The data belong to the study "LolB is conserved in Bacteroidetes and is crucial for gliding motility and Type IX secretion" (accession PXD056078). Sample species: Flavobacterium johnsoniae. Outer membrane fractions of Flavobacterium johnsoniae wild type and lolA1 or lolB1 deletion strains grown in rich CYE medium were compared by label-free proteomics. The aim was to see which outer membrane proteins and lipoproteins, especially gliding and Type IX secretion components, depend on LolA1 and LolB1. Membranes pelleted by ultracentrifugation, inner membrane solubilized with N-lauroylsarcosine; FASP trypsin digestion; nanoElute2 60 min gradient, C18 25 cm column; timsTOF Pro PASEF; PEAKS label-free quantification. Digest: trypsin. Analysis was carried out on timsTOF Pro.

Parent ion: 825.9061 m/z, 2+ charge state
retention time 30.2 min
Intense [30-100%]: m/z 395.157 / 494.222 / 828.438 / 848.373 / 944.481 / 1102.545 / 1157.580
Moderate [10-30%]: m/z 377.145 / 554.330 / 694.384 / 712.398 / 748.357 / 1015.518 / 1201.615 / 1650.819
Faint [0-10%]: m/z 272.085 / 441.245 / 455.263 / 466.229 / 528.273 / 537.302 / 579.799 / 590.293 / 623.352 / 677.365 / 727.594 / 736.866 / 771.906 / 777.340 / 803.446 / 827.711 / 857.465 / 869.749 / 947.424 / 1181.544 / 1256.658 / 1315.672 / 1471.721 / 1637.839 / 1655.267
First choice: [Carbamidomethyl]-SSYVPLVANDSAENK
How sure: 0.40
Runners-up: none
Measured neutral mass: 1649.798 Da
Fragment matches:
| m/z | ion |
|---|---|
| 777.340 | y7 |
| 848.373 | y8 |
| 947.424 | y9 |
| 1157.580 | y11 |
| 1256.658 | y12 |
| 395.157 | b3 |
| 494.222 | b4 |
| 377.145 | b3-H2O |
| 466.229 | a4 |